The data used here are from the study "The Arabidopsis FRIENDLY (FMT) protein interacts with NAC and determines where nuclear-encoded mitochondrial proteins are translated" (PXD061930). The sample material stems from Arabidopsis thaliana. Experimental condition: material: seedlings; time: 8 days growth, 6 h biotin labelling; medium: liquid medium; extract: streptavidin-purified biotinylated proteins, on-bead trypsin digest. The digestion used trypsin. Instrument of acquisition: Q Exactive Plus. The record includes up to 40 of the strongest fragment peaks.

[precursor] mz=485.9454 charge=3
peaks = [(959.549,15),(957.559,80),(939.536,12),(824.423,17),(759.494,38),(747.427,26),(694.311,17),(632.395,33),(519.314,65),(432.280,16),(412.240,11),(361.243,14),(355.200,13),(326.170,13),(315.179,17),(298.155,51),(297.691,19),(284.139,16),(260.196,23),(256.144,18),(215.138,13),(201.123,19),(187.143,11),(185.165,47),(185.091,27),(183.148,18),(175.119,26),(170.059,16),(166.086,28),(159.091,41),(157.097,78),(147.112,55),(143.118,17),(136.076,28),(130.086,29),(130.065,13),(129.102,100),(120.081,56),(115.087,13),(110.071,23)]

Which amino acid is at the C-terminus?
Lysine (K).

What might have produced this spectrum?
SPWKPLDLSATLK
How sure: 0.99

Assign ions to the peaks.
147.112 = y1; 260.196 = y2; 361.243 = y3; 432.280 = y4; 519.314 = y5; 632.395 = y6; 747.427 = y7; 957.559 = y9; 185.091 = b2; 824.423 = b7; 129.102 = y1-H2O; 130.086 = y1-NH3; 157.097 = a2; 187.143 = int TL-CO; 201.123 = int LS; 215.138 = int TL; 256.144 = int PW-CO; 284.139 = int PW; 315.179 = int WK; 326.170 = int PLD; 159.091 = W immonium